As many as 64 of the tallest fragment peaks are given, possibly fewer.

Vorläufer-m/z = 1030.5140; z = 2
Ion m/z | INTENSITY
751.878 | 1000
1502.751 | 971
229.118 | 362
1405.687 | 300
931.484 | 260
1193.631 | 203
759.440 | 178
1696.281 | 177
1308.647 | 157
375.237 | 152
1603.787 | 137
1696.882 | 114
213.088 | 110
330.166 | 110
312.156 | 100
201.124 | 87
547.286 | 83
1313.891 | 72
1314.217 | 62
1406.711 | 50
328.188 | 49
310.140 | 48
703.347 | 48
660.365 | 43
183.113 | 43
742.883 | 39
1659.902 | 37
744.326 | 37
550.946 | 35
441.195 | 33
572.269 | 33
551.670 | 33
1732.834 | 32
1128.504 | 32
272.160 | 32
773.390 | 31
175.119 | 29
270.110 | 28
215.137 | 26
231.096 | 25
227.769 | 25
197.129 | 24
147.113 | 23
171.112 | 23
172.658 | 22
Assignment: VEVETPPDYVGDVIGDLSR (0.99)
Molecular formula: C90H142N22O33; Monoisotopic mass: 2059.0110 Da; Mass error: +1.2 ppm; Matched intensity: 83%; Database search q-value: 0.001; Observed mass: 2059.013 Da
Assigned peaks: 751.878 y14²⁺ | 1502.751 y14 | 229.118 b2 | 1405.687 y13 | 931.484 y9 | 1193.631 y11 | 759.440 y7 | 1308.647 y12 | 375.237 y3 | 1603.787 y15 | 213.088 int(PD) | 330.166 int(VET) | 312.156 int(VET-H2O) | 201.124 a2 | 547.286 y5 | 328.188 b3 | 310.140 int(PPD) | 703.347 y13²⁺ | 660.365 y6 | 742.883 y14-H2O²⁺ | 572.269 int(PPDYV) | 1732.834 y16 | 175.119 y1 | 231.096 int(ET) | 171.112 int(IG)

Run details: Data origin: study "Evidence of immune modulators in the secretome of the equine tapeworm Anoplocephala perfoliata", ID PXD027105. Sample conditions: organism: Anoplocephala perfoliata; material: excretory-secretory products (culture supernatant of adult worms); medium: supplemented DMEM; time: 5 h in vitro maintenance. Digestion: trypsin. Acquisition instrument: Q Exactive HF.